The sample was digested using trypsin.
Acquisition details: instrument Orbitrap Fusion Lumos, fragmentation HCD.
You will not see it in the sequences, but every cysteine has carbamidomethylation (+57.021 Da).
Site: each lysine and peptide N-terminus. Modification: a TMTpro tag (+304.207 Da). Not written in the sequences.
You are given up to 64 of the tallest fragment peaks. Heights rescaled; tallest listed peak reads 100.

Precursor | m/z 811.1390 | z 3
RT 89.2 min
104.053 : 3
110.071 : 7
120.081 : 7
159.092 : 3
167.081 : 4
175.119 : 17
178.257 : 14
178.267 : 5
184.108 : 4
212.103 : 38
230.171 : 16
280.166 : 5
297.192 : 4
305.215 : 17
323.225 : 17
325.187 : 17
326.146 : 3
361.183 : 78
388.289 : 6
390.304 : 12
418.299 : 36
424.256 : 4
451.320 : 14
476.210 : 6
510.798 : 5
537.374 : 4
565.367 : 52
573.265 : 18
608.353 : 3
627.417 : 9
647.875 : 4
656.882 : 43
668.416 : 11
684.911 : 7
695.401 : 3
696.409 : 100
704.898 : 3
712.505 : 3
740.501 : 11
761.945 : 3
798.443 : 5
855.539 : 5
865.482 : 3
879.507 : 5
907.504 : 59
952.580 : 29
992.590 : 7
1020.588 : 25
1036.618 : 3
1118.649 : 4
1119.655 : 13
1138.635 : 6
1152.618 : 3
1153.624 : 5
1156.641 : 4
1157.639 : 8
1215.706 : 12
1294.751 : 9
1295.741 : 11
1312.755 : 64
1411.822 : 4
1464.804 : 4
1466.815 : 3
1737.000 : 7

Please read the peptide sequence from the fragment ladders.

Precursor m/z 811.1390 at 3+ works out to 2430.395 Da neutral mass.

y series read C-terminus first; origin at water plus a proton (19.018):
y1 175.119: +156.101 = R
y 361.183: +186.064 = perhaps W, or A + D, or E + G (order unknown)
y 476.210: +115.027 = D
y 573.265: +97.055 = P
y 1118.649: +545.384 = perhaps K(+304.21) + L/I (order unknown)
y 1215.706: +97.057 = P
y 1312.755: +97.049 = P
y 1411.822: +99.067 = V
Remaining mass between the last y ion and MH+: 1019.58 = a stretch of undetermined residues

b ions, from the N-terminus, starting at a proton (1.007):
b1 418.299: +417.292 = L/I with the terminal +304.21
b2 565.367: +147.068 = F
b3 696.409: +131.042 = M
b5 907.504: +211.095 = perhaps N + P (order unknown)
b6 1020.588: +113.084 = L/I
b7 1119.655: +99.067 = V

From these steps alone: LFM[211.095 Da]LVPP[545.384 Da]PD[186.064 Da]R. L = Leu or Ile.

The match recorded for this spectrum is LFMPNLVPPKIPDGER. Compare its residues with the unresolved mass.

- PN: calculated 211.096, observed 211.095
- K[TMTpro]I: calculated 545.386, observed 545.384
- GE: calculated 186.064, observed 186.064
Its calculated mass is 2430.395 Da, and the precursor gives 2430.395.

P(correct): 99%
Fragment matches: imm M 104.05 | imm F 120.08 | y1 175.12 | internal-PN-CO 184.11 | internal-PN 212.10 | intact tag 305.22 | internal-PNL 325.19 | y3 361.18 | a1 390.30 | b1 418.30 | internal-PNLV 424.26 | y4 476.21 | a2 537.37 | b2 565.37 | y5 573.27 | y8++ 608.35 | internal-PPK 627.42 | y9-H2O++ 647.88 | y9++ 656.88 | a3 668.42 | b3 696.41 | internal-PPKI 740.50 | a5 879.51 | b5 907.50 | internal-PPKIPD 952.58 | a6 992.59 | b6 1020.59 | y7 1118.65 | b7 1119.66 | y8 1215.71 | y9-H2O 1294.75 | b9-H2O 1295.74 | y9 1312.76 | y10 1411.82